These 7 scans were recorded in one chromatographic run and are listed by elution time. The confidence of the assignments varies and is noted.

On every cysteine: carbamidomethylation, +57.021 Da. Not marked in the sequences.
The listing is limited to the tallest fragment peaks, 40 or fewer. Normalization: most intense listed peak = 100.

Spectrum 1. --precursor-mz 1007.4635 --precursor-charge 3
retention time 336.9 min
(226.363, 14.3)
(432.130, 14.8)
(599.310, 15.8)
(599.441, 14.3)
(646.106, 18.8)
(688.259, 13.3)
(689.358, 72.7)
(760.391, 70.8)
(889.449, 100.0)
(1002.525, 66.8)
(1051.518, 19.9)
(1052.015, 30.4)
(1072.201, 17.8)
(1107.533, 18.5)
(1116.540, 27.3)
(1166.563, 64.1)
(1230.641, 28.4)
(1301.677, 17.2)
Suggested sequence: SNDDQQTESNEVENKAEVLEAGTDVAAR as its M+1 isotope
Posterior probability: 90%
Mods: none; Chemical formula: C120H195N37O54; Theoretical neutral mass: 3018.3650 Da; Cleavages seen: 9 of 27; Protein match: Thioredoxin domain-containing protein (TRIADDRAFT_53799, B3RQ72); Protein positions: 447-474; Precursor neutral mass: 3019.369 Da (M+1 peak)
Peak labels: 432.130 b4 | 688.259 b6 | 689.358 y7 | 760.391 y8 | 889.449 y9 | 1002.525 y10 | 1051.518 y20++ | 1052.015 y20++ isotope | 1107.533 y21-NH3++ | 1166.563 y22++ | 1230.641 y12 | 1301.677 y13

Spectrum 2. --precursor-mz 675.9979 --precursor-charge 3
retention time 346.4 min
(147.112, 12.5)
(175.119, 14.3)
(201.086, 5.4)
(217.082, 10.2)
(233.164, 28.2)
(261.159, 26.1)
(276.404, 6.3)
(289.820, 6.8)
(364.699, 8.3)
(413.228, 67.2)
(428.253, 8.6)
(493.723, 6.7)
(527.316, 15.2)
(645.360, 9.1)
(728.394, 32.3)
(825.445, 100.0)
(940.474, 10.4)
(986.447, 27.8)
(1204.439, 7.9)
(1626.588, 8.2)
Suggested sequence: LDKAVDDNDVDPPDDLIR as its M+1 isotope
Posterior probability: 90%
Mods: none; Chemical formula: C85H137N23O34; Theoretical neutral mass: 2023.9698 Da; Cleavages seen: 7 of 17; Protein match: Presequence protease, mitochondrial (TRIADDRAFT_21141, B3RNZ1); Protein positions: 491-508; Precursor neutral mass: 2024.972 Da (M+1 peak)
Peak labels: 175.119 y1 | 364.699 y6++ | 413.228 y7++ | 428.253 b4 | 493.723 b9++ | 527.316 b5 | 728.394 y6 | 825.445 y7 | 940.474 y8 | 986.447 b9

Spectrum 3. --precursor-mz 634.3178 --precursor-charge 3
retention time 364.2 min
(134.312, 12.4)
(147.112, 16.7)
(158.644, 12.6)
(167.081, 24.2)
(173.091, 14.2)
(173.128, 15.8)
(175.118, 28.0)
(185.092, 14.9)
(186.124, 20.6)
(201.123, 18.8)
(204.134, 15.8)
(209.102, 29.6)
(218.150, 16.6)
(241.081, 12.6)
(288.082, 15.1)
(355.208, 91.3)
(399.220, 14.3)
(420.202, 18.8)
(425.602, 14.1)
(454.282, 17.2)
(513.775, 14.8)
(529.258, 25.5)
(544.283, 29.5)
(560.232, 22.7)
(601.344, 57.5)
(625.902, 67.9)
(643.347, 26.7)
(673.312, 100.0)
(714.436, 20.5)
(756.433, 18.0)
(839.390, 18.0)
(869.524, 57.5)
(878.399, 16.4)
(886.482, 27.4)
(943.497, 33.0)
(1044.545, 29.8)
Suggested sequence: SGKN[+0.9840]GDLPSTGGDIFVHAK
Posterior probability: 90%
Mods: deamidation on N4; Chemical formula: C82H129N23O29; Theoretical neutral mass: 1899.9327 Da; Precursor mass error: -0.6 ppm; Cleavages seen: 9 of 18; Protein match: Dyp-type peroxidase (TRIADDRAFT_20245, B3RLX2); Protein positions: 79-97; Precursor neutral mass: 1899.932 Da
Peak labels: 147.112 y1 | 167.081 int. PS-H2O | 185.092 int. PS | 186.124 int. GK | 201.123 y2-NH3 | 209.102 int. HA | 218.150 y2 | 288.082 int. N[+0.9840]GD | 355.208 y3 | 399.220 int. LPST | 420.202 b9-H2O++ | 513.775 y10-H2O++ | 560.232 b6 | 601.344 y5 | 673.312 b7 | 839.390 b9-H2O | 886.482 y8 | 943.497 y9 | 1044.545 y10

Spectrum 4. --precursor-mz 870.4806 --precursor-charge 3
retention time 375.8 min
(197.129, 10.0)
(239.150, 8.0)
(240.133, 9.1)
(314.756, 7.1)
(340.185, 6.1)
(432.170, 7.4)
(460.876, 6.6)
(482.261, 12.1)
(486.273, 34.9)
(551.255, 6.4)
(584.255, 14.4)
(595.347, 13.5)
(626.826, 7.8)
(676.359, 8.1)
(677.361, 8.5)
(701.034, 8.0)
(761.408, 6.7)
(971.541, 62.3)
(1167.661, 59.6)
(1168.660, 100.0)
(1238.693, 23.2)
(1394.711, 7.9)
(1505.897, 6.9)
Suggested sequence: QKEIIITSGGENVAPVPIEEDIKK as its M+2 isotope
Posterior probability: 60%
Precursor neutral mass: 2608.420 Da (M+2 peak)
Peak labels: 197.129 int. PV | 239.150 b2-H2O | 240.133 b2-NH3 | 340.185 int. PIE | 482.261 b4-NH3 | 486.273 y8++ | 584.255 int. PIEED | 595.347 b5-NH3 | 626.826 b12-H2O++ | 676.359 b13-H2O++ | 761.408 y6 | 971.541 y8 | 1167.661 y10 | 1168.660 y10 isotope | 1238.693 y11

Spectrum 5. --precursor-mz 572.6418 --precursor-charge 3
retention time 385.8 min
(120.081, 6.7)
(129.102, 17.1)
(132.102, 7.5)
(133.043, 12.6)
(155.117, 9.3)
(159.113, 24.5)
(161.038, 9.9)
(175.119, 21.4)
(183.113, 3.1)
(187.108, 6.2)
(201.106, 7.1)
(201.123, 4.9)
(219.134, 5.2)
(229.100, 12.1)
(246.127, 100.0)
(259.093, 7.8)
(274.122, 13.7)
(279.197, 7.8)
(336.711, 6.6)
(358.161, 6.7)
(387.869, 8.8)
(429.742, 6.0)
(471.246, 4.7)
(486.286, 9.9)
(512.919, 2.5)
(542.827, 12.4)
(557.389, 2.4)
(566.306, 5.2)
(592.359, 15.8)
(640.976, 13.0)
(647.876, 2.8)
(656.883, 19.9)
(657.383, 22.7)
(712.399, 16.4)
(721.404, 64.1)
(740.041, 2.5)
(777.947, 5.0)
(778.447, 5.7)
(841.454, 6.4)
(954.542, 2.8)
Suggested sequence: CIEEVIIGEDRLIR as its M+1 isotope
Posterior probability: 99%
Mods: only the fixed ones; Chemical formula: C73H127N21O24S; Theoretical neutral mass: 1713.9084 Da; Cleavages seen: 10 of 13; Protein match: T-complex protein 1 subunit beta (TRIADDRAFT_61824, B3SC24); Protein positions: 379-392; Precursor neutral mass: 1714.904 Da (M+1 peak)
Peak labels: 133.043 a1 | 175.119 y1 | 246.127 a2 | 259.093 int. EE | 274.122 b2 | 279.197 y4++ | 336.711 y5++ | 358.161 int. EEV | 429.742 y7++ | 471.246 int. IEEV | 486.286 y8++ | 542.827 y9++ | 557.389 y4 | 566.306 p-H2O+++ | 592.359 y10++ | 647.876 y11-H2O++ | 656.883 y11++ | 657.383 y11++ isotope | 712.399 y12-H2O++ | 721.404 y12++ | 777.947 y13++ | 778.447 y13++ isotope | 841.454 y7-NH3 | 954.542 y8-NH3

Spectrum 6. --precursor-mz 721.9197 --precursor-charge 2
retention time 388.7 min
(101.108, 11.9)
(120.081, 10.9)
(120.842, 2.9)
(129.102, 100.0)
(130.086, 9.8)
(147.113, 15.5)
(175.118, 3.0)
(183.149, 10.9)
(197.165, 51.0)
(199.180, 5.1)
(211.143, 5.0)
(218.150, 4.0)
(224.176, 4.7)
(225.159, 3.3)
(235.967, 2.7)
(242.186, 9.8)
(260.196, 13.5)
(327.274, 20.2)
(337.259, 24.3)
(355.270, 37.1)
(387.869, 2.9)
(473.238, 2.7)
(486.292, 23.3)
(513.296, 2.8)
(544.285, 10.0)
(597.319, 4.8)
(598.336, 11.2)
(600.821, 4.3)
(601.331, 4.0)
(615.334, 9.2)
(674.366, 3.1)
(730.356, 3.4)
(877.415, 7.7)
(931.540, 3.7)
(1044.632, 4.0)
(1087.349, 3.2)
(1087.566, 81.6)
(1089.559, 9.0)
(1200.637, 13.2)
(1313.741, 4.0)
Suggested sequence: KIIPLFDEPELK as its M+1 isotope
Posterior probability: 99%
Mods: none; Chemical formula: C69H112N14O19; Theoretical neutral mass: 1440.8228 Da; Cleavages seen: 9 of 11; Protein match: Aminopeptidase (TRIADDRAFT_20166, B3RHX4); Protein positions: 170-181; Precursor neutral mass: 1441.825 Da (M+1 peak)
Peak labels: 101.108 a1 | 120.081 imm F | 129.102 y1-H2O | 130.086 y1-NH3 | 147.113 y1 | 183.149 int. IP-CO | 211.143 int. IP | 224.176 b2-H2O | 225.159 b2-NH3 | 242.186 b2 | 260.196 y2 | 327.274 a3 | 337.259 b3-H2O | 355.270 b3 | 473.238 int. PLFD | 486.292 y4 | 544.285 y9++ | 597.319 y5-H2O | 600.821 y10++ | 615.334 y5 | 730.356 y6 | 877.415 y7 | 1087.566 y9 | 1200.637 y10 | 1313.741 y11

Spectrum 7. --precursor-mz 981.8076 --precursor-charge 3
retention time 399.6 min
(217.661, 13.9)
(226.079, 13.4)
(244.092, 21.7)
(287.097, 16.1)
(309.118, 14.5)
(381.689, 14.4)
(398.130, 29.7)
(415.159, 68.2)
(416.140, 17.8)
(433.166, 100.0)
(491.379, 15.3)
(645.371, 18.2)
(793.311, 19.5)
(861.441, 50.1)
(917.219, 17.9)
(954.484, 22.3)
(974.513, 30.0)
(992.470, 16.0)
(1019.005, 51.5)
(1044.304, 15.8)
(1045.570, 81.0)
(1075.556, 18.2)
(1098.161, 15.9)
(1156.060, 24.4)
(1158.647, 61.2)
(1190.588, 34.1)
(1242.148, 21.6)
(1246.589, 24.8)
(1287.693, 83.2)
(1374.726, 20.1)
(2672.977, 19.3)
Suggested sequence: FREIVSELALESKEFEELCSIQDGN as its M+1 isotope
Posterior probability: 90%
Mods: only the fixed ones; Chemical formula: C127H200N32O46S; Theoretical neutral mass: 2941.4015 Da; Cleavages seen: 11 of 24; Protein match: Acid phosphatase (TRIADDRAFT_52339, B3RI07); Protein positions: 293-317; Precursor neutral mass: 2942.401 Da (M+1 peak)
Peak labels: 244.092 int. QD | 287.097 y3-H2O | 415.159 y4-H2O | 416.140 y4-NH3 | 433.166 y4 | 645.371 b5 | 793.311 y7 | 861.441 b7 | 954.484 b16++ | 974.513 b8 | 1019.005 b17++ | 1045.570 b9 | 1075.556 b18++ | 1158.647 b10 | 1190.588 b20-NH3++ | 1246.589 y22-H2O++ | 1287.693 b11 | 1374.726 b12

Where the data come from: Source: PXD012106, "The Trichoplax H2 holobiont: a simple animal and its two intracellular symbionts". Organism(s): Trichoplax sp. H2. Sample details: material: whole animals. Proteolysis: trypsin. Spectra from Q Exactive, fragmentation method HCD.